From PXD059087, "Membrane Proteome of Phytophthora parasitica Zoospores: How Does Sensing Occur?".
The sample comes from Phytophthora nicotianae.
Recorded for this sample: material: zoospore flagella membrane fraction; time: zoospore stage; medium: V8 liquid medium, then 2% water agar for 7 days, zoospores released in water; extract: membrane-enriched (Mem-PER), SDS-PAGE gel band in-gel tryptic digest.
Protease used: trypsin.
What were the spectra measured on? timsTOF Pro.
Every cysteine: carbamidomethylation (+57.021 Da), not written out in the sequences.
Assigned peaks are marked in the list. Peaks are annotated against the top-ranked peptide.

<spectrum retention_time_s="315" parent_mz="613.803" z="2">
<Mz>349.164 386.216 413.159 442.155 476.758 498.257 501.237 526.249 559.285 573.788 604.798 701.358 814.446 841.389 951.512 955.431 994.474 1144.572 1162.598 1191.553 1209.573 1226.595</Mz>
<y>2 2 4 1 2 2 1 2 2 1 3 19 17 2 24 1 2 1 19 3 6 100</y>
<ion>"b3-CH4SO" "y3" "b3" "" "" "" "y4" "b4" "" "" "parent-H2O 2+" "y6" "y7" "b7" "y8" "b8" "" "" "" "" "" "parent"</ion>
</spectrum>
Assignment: M[Oxidation]QHISLDNPR
Estimated confidence: very strong
Modifications: oxidation on M1; Monoisotopic mass: 1225.5874 Da; Intensity explained: 82%; Bonds covered: 6 of 9; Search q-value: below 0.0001; Observed mass: 1225.591 Da